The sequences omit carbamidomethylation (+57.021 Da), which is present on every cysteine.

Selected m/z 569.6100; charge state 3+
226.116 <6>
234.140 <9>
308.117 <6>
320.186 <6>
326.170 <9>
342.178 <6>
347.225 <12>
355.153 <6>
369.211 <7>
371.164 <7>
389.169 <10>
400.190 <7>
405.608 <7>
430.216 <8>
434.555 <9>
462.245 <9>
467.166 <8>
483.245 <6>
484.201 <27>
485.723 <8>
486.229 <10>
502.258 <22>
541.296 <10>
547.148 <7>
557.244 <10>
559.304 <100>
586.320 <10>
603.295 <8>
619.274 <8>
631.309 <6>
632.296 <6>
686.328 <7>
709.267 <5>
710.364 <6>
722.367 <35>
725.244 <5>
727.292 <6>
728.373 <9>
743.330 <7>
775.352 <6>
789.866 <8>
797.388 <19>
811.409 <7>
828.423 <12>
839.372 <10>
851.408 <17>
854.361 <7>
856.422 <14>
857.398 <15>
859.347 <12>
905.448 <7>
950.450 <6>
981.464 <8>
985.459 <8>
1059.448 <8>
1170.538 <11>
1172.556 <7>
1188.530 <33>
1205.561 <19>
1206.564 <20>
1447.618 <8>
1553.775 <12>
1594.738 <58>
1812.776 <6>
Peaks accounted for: y2 (234.140); y3 (347.225); y4 (462.245); y5 (559.304); y6 (722.367); y7 (851.408); y10 (1205.561); y10++ (603.295); b4 (502.258); b7 (856.422); b8 (985.459); y5-H2O (541.296); y10-NH3 (1188.530); b7-NH3 (839.372); a7 (828.423); internal PDL (326.170); internal PQEE (484.201); internal N[Ammonia-loss]YKP (486.229); y10 isotope (1206.564)
Leading candidate: LN[Ammonia-loss]YKPQEEYPDLSK
Est. probability: 35%
Lower-ranked matches: none
Neutral mass: 1705.808 Da

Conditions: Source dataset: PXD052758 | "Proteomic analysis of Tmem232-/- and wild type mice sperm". The sample analysed here came from Mus musculus. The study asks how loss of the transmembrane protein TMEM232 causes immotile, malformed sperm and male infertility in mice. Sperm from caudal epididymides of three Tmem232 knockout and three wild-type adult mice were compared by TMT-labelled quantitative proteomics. Proteins were subjected to digestion with trypsin. Mass spectrometer used: timsTOF Pro. Where isotope peaks gave a fragment's charge, it was converted to its singly charged m/z.